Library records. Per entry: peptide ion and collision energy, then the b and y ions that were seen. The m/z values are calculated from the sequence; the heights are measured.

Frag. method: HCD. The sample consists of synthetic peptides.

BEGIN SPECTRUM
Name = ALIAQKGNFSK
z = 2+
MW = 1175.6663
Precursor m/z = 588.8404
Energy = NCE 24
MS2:
mass:147.113 | RelativeIntensity:0.180 | assignment:y1
mass:185.128 | RelativeIntensity:0.400 | assignment:b2
mass:234.145 | RelativeIntensity:0.170 | assignment:y2
mass:298.213 | RelativeIntensity:0.330 | assignment:b3
mass:369.250 | RelativeIntensity:0.150 | assignment:b4
mass:381.213 | RelativeIntensity:0.040 | assignment:y3
mass:404.719 | RelativeIntensity:0.030 | assignment:y7++
mass:440.238 | RelativeIntensity:0.270 | assignment:y8++
mass:495.256 | RelativeIntensity:0.030 | assignment:y4
mass:496.780 | RelativeIntensity:1.000 | assignment:y9++
mass:552.278 | RelativeIntensity:0.280 | assignment:y5
mass:553.322 | RelativeIntensity:0.150 | assignment:y10++
mass:680.373 | RelativeIntensity:0.280 | assignment:y6
mass:796.468 | RelativeIntensity:0.050 | assignment:b8
mass:808.431 | RelativeIntensity:0.320 | assignment:y7
mass:879.468 | RelativeIntensity:0.880 | assignment:y8
mass:943.536 | RelativeIntensity:0.090 | assignment:b9
mass:992.552 | RelativeIntensity:0.370 | assignment:y9
mass:1030.568 | RelativeIntensity:0.070 | assignment:b10
END SPECTRUM

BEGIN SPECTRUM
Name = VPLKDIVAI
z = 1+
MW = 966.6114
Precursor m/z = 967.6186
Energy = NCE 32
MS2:
mass:197.128 | RelativeIntensity:0.250 | assignment:b2
mass:310.213 | RelativeIntensity:0.140 | assignment:b3
mass:438.307 | RelativeIntensity:0.230 | assignment:b4
mass:553.334 | RelativeIntensity:0.640 | assignment:b5
mass:658.413 | RelativeIntensity:0.110 | assignment:y6
mass:666.419 | RelativeIntensity:1.000 | assignment:b6
mass:765.487 | RelativeIntensity:0.800 | assignment:b7
mass:836.524 | RelativeIntensity:0.450 | assignment:b8
mass:868.550 | RelativeIntensity:0.090 | assignment:y8
END SPECTRUM

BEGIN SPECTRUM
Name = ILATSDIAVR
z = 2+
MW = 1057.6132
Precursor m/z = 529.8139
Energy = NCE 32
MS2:
mass:175.119 | RelativeIntensity:0.060 | assignment:y1
mass:227.175 | RelativeIntensity:0.440 | assignment:b2
mass:274.187 | RelativeIntensity:0.010 | assignment:y2
mass:298.213 | RelativeIntensity:0.060 | assignment:b3
mass:345.224 | RelativeIntensity:0.040 | assignment:y3
mass:458.309 | RelativeIntensity:0.170 | assignment:y4
mass:573.336 | RelativeIntensity:0.060 | assignment:y5
mass:660.367 | RelativeIntensity:0.170 | assignment:y6
mass:761.415 | RelativeIntensity:0.300 | assignment:y7
mass:832.452 | RelativeIntensity:1.000 | assignment:y8
mass:945.536 | RelativeIntensity:0.140 | assignment:y9
END SPECTRUM

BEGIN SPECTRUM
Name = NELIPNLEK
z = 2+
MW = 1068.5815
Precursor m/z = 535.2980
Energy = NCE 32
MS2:
mass:147.113 | RelativeIntensity:0.030 | assignment:y1
mass:244.093 | RelativeIntensity:0.370 | assignment:b2
mass:276.155 | RelativeIntensity:0.030 | assignment:y2
mass:300.671 | RelativeIntensity:0.020 | assignment:y5++
mass:357.177 | RelativeIntensity:0.290 | assignment:b3
mass:389.239 | RelativeIntensity:0.060 | assignment:y3
mass:503.282 | RelativeIntensity:0.050 | assignment:y4
mass:567.314 | RelativeIntensity:0.030 | assignment:b5
mass:600.335 | RelativeIntensity:1.000 | assignment:y5
mass:713.419 | RelativeIntensity:0.290 | assignment:y6
mass:826.503 | RelativeIntensity:0.230 | assignment:y7
mass:955.546 | RelativeIntensity:0.010 | assignment:y8
END SPECTRUM

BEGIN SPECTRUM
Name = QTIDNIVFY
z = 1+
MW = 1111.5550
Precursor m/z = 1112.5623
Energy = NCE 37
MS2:
mass:182.081 | RelativeIntensity:0.147 | assignment:y1
mass:230.114 | RelativeIntensity:1.000 | assignment:b2
mass:329.150 | RelativeIntensity:0.147 | assignment:y2
mass:343.198 | RelativeIntensity:0.235 | assignment:b3
mass:458.225 | RelativeIntensity:0.676 | assignment:b4
mass:572.267 | RelativeIntensity:0.529 | assignment:b5
mass:685.352 | RelativeIntensity:0.118 | assignment:b6
END SPECTRUM

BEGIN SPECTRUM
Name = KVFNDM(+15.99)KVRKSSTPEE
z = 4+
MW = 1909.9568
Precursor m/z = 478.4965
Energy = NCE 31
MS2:
mass:148.060 | RelativeIntensity:1.000 | assignment:y1
mass:228.171 | RelativeIntensity:0.059 | assignment:b2
mass:374.156 | RelativeIntensity:0.039 | assignment:y3
mass:513.277 | RelativeIntensity:0.333 | assignment:b13+++
mass:516.770 | RelativeIntensity:0.039 | assignment:y9++
mass:545.628 | RelativeIntensity:0.098 | assignment:b14+++
mass:580.817 | RelativeIntensity:0.039 | assignment:y10++
mass:588.642 | RelativeIntensity:0.235 | assignment:b15+++
mass:604.309 | RelativeIntensity:0.118 | assignment:b5
mass:654.335 | RelativeIntensity:0.020 | assignment:y11++
mass:768.870 | RelativeIntensity:0.098 | assignment:y13++
mass:769.411 | RelativeIntensity:0.118 | assignment:b13++
END SPECTRUM

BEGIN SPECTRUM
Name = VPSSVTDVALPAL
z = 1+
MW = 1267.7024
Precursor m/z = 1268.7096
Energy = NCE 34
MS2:
mass:197.128 | RelativeIntensity:0.110 | assignment:b2
mass:203.139 | RelativeIntensity:0.020 | assignment:y2
mass:284.160 | RelativeIntensity:0.080 | assignment:b3
mass:300.192 | RelativeIntensity:0.260 | assignment:y3
mass:371.193 | RelativeIntensity:0.510 | assignment:b4
mass:413.276 | RelativeIntensity:0.080 | assignment:y4
mass:470.261 | RelativeIntensity:0.200 | assignment:b5
mass:571.309 | RelativeIntensity:0.080 | assignment:b6
mass:686.336 | RelativeIntensity:1.000 | assignment:b7
mass:785.404 | RelativeIntensity:0.230 | assignment:b8
mass:856.441 | RelativeIntensity:0.260 | assignment:b9
mass:969.525 | RelativeIntensity:0.040 | assignment:b10
END SPECTRUM

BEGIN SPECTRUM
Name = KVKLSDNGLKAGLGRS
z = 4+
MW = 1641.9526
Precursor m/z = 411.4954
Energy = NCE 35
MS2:
mass:106.050 | RelativeIntensity:0.038 | assignment:y1
mass:216.632 | RelativeIntensity:0.038 | assignment:y4++
mass:228.171 | RelativeIntensity:0.132 | assignment:b2
mass:262.151 | RelativeIntensity:0.038 | assignment:y2
mass:280.661 | RelativeIntensity:0.019 | assignment:y6++
mass:319.172 | RelativeIntensity:0.529 | assignment:y3
mass:344.709 | RelativeIntensity:0.208 | assignment:y7++
mass:356.266 | RelativeIntensity:0.019 | assignment:b3
mass:401.251 | RelativeIntensity:0.038 | assignment:y8++
mass:429.761 | RelativeIntensity:0.226 | assignment:y9++
mass:432.257 | RelativeIntensity:0.226 | assignment:y4
mass:472.604 | RelativeIntensity:0.094 | assignment:y14+++
mass:486.783 | RelativeIntensity:0.264 | assignment:y10++
mass:489.278 | RelativeIntensity:1.000 | assignment:y5
mass:505.626 | RelativeIntensity:0.057 | assignment:y15+++
mass:544.296 | RelativeIntensity:0.151 | assignment:y11++
mass:556.382 | RelativeIntensity:0.019 | assignment:b5
mass:560.315 | RelativeIntensity:0.982 | assignment:y6
mass:587.812 | RelativeIntensity:0.226 | assignment:y12++
mass:644.354 | RelativeIntensity:0.264 | assignment:y13++
mass:671.409 | RelativeIntensity:0.038 | assignment:b6
mass:688.410 | RelativeIntensity:0.226 | assignment:y7
mass:708.402 | RelativeIntensity:0.038 | assignment:y14++
mass:842.473 | RelativeIntensity:0.038 | assignment:b8
mass:858.516 | RelativeIntensity:0.019 | assignment:y9
mass:955.557 | RelativeIntensity:0.019 | assignment:b9
END SPECTRUM